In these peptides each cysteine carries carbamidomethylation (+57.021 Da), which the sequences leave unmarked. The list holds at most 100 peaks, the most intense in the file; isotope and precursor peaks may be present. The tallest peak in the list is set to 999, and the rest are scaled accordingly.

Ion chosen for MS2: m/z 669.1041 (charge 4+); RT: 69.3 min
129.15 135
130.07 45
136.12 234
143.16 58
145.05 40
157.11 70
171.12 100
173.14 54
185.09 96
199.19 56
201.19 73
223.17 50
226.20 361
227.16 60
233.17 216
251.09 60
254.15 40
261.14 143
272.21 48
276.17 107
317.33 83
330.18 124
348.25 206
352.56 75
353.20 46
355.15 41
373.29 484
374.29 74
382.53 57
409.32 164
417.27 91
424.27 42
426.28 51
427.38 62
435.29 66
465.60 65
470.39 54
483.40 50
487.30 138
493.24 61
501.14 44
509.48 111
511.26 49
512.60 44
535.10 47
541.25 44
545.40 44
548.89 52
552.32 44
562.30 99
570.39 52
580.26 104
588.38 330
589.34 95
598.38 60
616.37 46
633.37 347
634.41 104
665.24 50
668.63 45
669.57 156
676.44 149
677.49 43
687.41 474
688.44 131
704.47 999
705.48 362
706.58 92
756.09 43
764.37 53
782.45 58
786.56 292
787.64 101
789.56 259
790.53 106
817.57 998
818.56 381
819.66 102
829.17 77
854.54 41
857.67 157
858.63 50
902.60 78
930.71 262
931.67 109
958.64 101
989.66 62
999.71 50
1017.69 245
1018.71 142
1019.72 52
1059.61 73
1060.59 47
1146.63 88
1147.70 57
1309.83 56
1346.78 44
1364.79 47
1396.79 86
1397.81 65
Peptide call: (+27.99)-RYTIAALLSPYSYSTTAVVTNPKE
P(correct): 0.70
Runners-up: none found
Annotated peaks: 136.12 is immonium Y, 157.11 is a1, 185.09 is b1, 276.17 is y2, 317.33 is b5++, 330.18 is b2-H2O, 348.25 is b2, 373.29 is y3, 374.29 is y3 isotope, 409.32 is b7++, 487.30 is y4, 509.48 is b9++, 545.40 is b4-NH3, 562.30 is b4, 570.39 is y5-H2O, 588.38 is y5, 589.34 is y5 isotope, 616.37 is b5-NH3, 633.37 is b5, 634.41 is b5 isotope, 676.44 is a6, 687.41 is y6, 688.44 is y6 isotope, 704.47 is b6, 705.48 is b6 isotope, 786.56 is y7, 787.64 is y7 isotope, 789.56 is a7, 817.57 is b7, 818.56 is b7 isotope, 829.17 is y15++, 857.67 is y8, 902.60 is a8, 930.71 is b8, 931.67 is b8 isotope, 958.64 is y9, 989.66 is a9, 999.71 is b9-H2O, 1017.69 is b9, 1018.71 is b9 isotope, 1059.61 is y10, 1060.59 is y10 isotope, 1146.63 is y11, 1147.70 is y11 isotope, 1309.83 is y12, 1346.78 is b12-H2O, 1364.79 is b12, 1396.79 is y13, 1397.81 is y13 isotope

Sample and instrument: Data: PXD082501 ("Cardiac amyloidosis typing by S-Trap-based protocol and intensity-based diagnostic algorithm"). The specimen is from Homo sapiens. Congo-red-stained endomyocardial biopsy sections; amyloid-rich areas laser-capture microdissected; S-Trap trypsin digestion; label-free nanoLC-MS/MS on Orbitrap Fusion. Experimental condition: material: endomyocardial biopsy, amyloid-rich microdissected area; clinical group: cardiac amyloidosis; extract: S-Trap tryptic digest. Cleavage enzyme: trypsin. Instrument and fragmentation method: Orbitrap Fusion, HCD. The fragment scans are low resolution (about ±0.5 m/z).